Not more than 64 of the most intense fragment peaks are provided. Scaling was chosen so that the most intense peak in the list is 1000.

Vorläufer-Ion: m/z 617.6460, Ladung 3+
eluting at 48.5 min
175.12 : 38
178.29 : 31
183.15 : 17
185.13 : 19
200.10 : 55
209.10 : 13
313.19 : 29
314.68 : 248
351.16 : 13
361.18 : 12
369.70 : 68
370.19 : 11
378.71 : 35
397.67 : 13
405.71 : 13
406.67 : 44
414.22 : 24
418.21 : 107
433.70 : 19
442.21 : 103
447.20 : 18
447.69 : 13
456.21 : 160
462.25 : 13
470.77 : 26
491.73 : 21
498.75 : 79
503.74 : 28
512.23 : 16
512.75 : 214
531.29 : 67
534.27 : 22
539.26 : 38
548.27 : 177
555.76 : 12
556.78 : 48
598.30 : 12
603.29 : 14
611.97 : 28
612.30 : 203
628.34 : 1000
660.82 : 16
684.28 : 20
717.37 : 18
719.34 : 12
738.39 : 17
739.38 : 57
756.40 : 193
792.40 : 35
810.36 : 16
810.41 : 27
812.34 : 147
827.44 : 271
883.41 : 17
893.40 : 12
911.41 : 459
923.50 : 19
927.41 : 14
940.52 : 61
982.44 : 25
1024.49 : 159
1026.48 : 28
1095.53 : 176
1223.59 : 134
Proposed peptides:
1) TC[Carbamidomethyl]IHGDQVLAQPLGADR (confidence 99%)
Chemical formula: C77H127N25O26S
Mass error: +3.1 ppm
Explained intensity: 90%
Species: Escherichia coli
Fragment ions:
ion	m/z
y1	175.12
y3	361.18
y4	418.21
y5	531.29
y6	628.34
y6 2+	314.68
y7	756.40
y7 2+	378.71
y8	827.44
y8 2+	414.22
y9	940.52
y9 2+	470.77
b4	512.23
b6	684.28
b7	812.34
b7 2+	406.67
b8	911.41
b8 2+	456.21
b9	1024.49
b9 2+	512.75
b10	1095.53
b10 2+	548.27
b11	1223.59
b11 2+	612.30
b12 2+	660.82
b13 2+	717.37
y7-H2O	738.39
y7-NH3	739.38
y7-H2O 2+	369.70
y7-NH3 2+	370.19
y8-NH3	810.41
y8-NH3 2+	405.71
y9-NH3	923.50
y9-NH3 2+	462.25
b7-H2O 2+	397.67
b8-H2O	893.40
b8-H2O 2+	447.20
b8-NH3 2+	447.69
b9-H2O 2+	503.74
b10-H2O 2+	539.26
b11-H2O 2+	603.29
a8	883.41
precursor-NH3 3+	611.97
internal-LA	185.13
internal-AQ	200.10
internal-LAQ	313.19

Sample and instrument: Sample from Escherichia coli. Experimental condition: fraction: peptide SEC fraction 10. Digestion was done with trypsin. MS/MS on Orbitrap Fusion Lumos, fragmentation by HCD.